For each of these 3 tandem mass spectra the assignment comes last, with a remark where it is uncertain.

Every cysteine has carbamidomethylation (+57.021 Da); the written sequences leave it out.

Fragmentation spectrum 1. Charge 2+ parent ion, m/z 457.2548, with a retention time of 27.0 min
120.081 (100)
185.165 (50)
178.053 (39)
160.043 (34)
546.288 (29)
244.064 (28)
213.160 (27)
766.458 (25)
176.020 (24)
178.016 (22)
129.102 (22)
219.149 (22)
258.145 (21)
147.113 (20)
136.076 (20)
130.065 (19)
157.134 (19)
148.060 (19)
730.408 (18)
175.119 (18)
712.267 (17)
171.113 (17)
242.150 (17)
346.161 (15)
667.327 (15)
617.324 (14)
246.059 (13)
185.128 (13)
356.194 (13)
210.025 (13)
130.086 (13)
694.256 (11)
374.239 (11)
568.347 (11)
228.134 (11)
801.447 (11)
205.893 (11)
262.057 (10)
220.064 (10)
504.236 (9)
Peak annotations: no assignments
Sequence: unidentified

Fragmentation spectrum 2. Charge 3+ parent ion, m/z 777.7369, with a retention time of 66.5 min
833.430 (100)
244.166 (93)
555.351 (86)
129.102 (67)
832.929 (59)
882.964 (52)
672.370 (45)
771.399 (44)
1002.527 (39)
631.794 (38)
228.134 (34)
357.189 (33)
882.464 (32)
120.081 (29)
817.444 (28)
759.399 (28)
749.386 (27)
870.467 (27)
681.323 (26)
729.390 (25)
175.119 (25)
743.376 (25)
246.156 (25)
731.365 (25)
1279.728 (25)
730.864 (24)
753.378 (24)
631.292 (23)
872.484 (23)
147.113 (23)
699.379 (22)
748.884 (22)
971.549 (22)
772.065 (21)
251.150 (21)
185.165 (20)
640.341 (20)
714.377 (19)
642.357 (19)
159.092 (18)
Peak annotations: 175.12 y1, 246.16 y2, 672.37 y6, 759.40 y7, 872.48 y8, 971.55 y9, 631.29 b11++, 357.19 y3-H2O, 772.07 precursor-NH3+++
Sequence: LLSRPQDVLEGVVLSPSLEAR and an iron(III) ion in place of three protons (+52.911 Da), position not fixed by the fragments - 40%

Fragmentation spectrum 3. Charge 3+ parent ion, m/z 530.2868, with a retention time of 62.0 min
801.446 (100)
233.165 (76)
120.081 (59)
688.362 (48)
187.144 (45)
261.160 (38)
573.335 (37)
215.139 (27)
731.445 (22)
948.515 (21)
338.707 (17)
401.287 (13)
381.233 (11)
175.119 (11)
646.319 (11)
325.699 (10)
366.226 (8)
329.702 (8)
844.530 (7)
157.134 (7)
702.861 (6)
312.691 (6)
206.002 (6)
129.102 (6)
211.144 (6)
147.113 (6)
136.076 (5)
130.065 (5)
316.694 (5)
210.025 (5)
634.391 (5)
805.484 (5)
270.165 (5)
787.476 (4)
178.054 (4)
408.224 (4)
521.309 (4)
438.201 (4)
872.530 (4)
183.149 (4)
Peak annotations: 175.12 y1, 646.32 y13++, 702.86 y14++, 157.13 a2
Sequence: ALIAGGGAPEIELALR and a potassium ion in place of a proton (+37.956 Da), position not fixed by the fragments - 25%

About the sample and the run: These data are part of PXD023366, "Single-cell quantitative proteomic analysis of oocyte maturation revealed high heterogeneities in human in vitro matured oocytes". Origin (species): Homo sapiens. Sample conditions: material: oocyte (single cell); time: germinal vesicle stage; treatment: none (immature). The sample was digested using trypsin. Peptides were fragmented with HCD and the spectra were recorded on Q Exactive HF.